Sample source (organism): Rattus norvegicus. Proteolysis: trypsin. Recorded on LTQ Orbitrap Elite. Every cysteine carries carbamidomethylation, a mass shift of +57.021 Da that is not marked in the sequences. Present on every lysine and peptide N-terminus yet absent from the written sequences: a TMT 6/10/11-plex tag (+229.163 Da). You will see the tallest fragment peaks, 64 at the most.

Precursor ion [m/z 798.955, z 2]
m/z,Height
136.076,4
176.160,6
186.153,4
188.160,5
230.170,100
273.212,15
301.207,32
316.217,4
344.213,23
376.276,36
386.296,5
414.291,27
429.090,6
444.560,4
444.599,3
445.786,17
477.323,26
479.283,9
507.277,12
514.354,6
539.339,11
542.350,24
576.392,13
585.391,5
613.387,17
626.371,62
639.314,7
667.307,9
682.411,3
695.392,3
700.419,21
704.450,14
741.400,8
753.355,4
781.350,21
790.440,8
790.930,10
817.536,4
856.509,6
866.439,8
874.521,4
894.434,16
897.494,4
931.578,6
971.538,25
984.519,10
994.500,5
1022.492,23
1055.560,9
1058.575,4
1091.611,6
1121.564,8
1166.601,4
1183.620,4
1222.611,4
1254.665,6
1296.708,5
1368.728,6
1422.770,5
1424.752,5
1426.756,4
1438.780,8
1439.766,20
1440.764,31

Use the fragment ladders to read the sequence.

Neutral mass 1595.895 Da (precursor m/z 798.955, 2+).

Starting from water plus a proton (19.018), the y series reads from the C-terminus:
y1 376.276: +357.258 = K(+229.16)
y2 539.339: +163.063 = Y
y3 626.371: +87.032 = S
y4 741.400: +115.029 = maybe D
y 897.494: +156.094 = a gap (could be R, or G + V, in either order)
y 984.519: +87.025 = S
y 1055.560: +71.041 = A
y 1183.620: +128.060 = Q
y 1296.708: +113.088 = L/I
Last y -> MH+ (whole peptide): 300.19 = A with the terminal +229.16

b fragments, read from the N-terminus, starting with one proton (1.007):
b1 301.207: +300.200 = A with the terminal +229.16
b2 414.291: +113.084 = L/I
b3 542.350: +128.059 = Q
b4 613.387: +71.037 = A
b5 700.419: +87.032 = S
b 856.509: +156.090 = a gap (could be R, or G + V, in either order)
b 971.538: +115.029 = maybe D
b 1058.575: +87.037 = S
From the last b ion to the whole peptide (MH+ - H2O): 520.32 = a gap (could be K(+229.16) + Y, in either order)

Combined: ALQAS(156.090 Da)(115.029 Da)SYK. These steps give only the mass of each gap. L is written for L/I.

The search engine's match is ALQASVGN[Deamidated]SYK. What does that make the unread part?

- VG: calculated 156.090, observed 156.090
- N[Deamidated]: calculated 115.027, observed 115.029
Calculated mass 1595.892 Da; observed 1595.895 Da.

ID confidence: 99%
Ions assigned: 230.170: cleaved tag, 626.371: y3, 376.276: y1, 301.207: b1, 414.291: b2, 971.538: b8, 542.350: b3, 700.419: b5, 613.387: b4, 273.212: a1, 539.339: y2, 984.519: y7, 1055.560: y8, 741.400: y4, 790.440: precursor-NH3++, 856.509: b7, 514.354: a3, 386.296: a2, 585.391: a4, 1296.708: y10, 1183.620: y9, 1058.575: b9, 897.494: y6, 136.076: imm(Y), 682.411: b5-H2O